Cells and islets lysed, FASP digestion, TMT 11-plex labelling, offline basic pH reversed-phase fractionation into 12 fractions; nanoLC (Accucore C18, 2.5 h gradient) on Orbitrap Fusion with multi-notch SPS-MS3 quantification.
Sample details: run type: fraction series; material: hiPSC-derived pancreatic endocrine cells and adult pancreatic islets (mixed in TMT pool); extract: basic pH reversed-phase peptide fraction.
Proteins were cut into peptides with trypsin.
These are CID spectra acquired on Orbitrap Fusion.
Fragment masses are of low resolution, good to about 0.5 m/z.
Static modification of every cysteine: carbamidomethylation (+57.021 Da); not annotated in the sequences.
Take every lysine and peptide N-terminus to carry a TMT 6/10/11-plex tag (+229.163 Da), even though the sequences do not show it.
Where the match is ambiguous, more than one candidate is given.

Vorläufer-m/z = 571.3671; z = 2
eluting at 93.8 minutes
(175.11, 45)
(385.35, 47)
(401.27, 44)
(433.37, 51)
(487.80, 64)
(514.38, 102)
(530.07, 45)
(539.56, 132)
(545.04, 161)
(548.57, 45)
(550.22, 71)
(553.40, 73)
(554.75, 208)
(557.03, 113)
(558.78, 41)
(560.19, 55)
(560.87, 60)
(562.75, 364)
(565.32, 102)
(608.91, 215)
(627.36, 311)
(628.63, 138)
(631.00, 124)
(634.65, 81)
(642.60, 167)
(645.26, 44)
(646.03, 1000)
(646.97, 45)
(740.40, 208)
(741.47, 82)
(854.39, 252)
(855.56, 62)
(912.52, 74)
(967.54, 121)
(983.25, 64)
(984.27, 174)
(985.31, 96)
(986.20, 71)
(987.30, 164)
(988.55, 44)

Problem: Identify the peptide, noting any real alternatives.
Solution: GNLLINIR
P(correct): 0.99

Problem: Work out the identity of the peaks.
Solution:
175.11	y1
401.27	b2
514.38	b3
562.75	precursor-H2O(2+)
627.36	b4
740.40	b5
854.39	b6
967.54	b7